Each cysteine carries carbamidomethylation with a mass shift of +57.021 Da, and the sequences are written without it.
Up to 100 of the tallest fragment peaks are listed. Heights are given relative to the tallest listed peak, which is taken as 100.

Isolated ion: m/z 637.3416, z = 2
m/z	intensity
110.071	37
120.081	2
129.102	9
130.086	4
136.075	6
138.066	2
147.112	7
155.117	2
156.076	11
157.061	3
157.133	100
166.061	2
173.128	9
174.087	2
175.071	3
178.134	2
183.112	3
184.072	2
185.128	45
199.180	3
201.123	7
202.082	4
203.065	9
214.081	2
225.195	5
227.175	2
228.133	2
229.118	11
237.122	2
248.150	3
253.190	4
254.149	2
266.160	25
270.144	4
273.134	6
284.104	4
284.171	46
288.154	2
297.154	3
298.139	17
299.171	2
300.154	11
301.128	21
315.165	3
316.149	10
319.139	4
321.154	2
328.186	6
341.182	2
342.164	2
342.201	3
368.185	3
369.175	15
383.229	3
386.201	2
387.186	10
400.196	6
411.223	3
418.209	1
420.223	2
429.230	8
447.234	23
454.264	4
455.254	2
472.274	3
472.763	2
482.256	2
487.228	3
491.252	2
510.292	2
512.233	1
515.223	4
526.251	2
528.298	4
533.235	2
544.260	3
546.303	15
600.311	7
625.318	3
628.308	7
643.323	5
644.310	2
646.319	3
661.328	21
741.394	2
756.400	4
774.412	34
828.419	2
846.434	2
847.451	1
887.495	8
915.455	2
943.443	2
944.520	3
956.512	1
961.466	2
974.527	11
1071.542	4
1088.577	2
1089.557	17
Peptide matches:
  EVASLDLVSQGR | probable
  EVASLLDVSQGR | unlikely
Modified residues: none; Formula: C53H92N16O20; Mass error: +1.0 ppm; Explained intensity: 27%; Cleavages seen: 6 of 11; From protein: Conserved protein (Rv3079c, I6XG43); Measured neutral mass: 1272.669 Da; Order not shown by the fragments: E1-V2, D6-L7, S9-R12
Annotated peaks for the leading candidate: y7 (774.412) | y4 (447.234) | internal SLD-H2O (298.139) | b4-H2O (369.175) | y5 (546.303) | b3 (300.154) | y9 (974.527) | b2 (229.118) | b4 (387.186) | internal SLD (316.149) | y8 (887.495) | a2 (201.123) | internal DLV (328.186) | y7-H2O (756.400) | y5-H2O (528.298) | internal LDL (342.201) | internal VSQ-H2O (297.154) | internal VSQ (315.165) | b5-H2O (482.256) | y9-H2O (956.512)

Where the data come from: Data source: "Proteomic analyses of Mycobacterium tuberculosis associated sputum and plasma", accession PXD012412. Species listed for the study: Mycobacterium tuberculosis and Homo sapiens. Sample details: extract: FASP tryptic digest. Protein cleavage by trypsin. How were the spectra acquired? On Q Exactive, using HCD.